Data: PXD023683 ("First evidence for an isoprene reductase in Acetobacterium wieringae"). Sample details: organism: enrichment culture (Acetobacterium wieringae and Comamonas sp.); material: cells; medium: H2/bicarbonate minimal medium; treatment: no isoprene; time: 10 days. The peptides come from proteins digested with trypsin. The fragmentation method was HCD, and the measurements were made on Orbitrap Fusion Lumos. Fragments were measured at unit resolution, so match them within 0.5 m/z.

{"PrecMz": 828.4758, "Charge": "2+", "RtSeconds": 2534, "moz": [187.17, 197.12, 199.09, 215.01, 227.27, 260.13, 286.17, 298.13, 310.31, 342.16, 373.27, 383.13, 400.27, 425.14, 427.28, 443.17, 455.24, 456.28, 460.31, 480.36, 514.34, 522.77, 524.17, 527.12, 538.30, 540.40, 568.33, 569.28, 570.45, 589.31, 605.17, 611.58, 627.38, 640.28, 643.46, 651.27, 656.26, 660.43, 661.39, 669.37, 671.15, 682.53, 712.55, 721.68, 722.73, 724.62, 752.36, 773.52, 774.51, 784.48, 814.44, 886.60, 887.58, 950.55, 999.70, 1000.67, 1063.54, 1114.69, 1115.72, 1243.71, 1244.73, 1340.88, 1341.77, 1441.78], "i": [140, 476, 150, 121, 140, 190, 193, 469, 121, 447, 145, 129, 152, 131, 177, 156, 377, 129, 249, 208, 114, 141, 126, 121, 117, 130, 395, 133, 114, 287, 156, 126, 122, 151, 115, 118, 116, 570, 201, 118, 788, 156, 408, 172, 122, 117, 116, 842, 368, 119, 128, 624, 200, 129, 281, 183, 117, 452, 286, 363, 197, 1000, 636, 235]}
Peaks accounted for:
y12	1340.88
y7	773.52
y12++	671.15
y12 isotope	1341.77
y8	886.60
y6	660.43
b2-H2O	197.12
b3-H2O	298.13
y10	1114.69
y13-H2O++	712.55
y7 isotope	774.51
y11	1243.71
y5	589.31
y10 isotope	1115.72
y9	999.70
y4	460.31
y13	1441.78
y6 isotope	661.39
y8 isotope	887.58
y11 isotope	1244.73
y2	260.13
y9 isotope	1000.67
y13++	721.68
y3	373.27
a2	187.17
b2	215.01
b7-H2O	752.36
y6-NH3	643.46
a5	514.34
Peptide call: ITTPEDLIIAESIIK
Confidence: near certain, 99%
Other candidates: nothing close
Mods: none; Molecular formula: C75H130N16O25; Monoisotopic mass: 1654.9393 Da; Error: -1.4 ppm; Matched intensity: 65%; Order not shown by the fragments: I1-T2, I14-K15